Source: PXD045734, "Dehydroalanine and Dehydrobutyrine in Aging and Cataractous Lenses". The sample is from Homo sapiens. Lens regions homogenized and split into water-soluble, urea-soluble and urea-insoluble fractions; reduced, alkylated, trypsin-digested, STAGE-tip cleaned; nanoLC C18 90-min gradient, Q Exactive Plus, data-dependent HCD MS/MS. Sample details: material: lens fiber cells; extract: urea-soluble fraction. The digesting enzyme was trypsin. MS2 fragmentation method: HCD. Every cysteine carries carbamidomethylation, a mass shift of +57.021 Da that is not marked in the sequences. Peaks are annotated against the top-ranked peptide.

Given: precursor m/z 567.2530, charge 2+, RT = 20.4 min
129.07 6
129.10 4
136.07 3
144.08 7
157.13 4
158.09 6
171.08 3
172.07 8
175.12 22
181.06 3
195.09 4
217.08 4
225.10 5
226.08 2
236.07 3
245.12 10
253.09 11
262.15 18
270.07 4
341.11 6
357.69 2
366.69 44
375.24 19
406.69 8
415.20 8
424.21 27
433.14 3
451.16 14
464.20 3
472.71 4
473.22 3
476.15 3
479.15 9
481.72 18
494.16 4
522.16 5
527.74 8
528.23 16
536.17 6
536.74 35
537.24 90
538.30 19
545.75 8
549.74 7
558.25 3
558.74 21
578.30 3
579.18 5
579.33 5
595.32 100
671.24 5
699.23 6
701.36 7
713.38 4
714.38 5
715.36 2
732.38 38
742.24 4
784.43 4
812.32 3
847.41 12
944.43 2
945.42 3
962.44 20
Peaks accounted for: 175.12 (y1), 262.15 (y2), 375.24 (y3), 538.30 (y4), 595.32 (y5), 732.38 (y6), 366.69 (y6^2), 847.41 (y7), 424.21 (y7^2), 962.44 (y8), 481.72 (y8^2), 172.07 (b1), 158.09 (y1-17), 245.12 (y2-17), 578.30 (y5-17), 715.36 (y6-17), 357.69 (y6-18^2), 415.20 (y7-18^2), 944.43 (y8-18), 472.71 (y8-18^2), 270.07 (b2-17), 522.16 (b4-17), 579.18 (b5-17), 742.24 (b6-17), 144.08 (a1), 558.25 (p-18^2), 558.74 (p-17^2), 195.09 (int(HG)), 225.10 (int(DH-28)), 253.09 (int(DH)), 136.07 (immonium Y)
Top hit: [+43.0058]-QDDHGYISR [75%]
Neutral mass: 1132.491 Da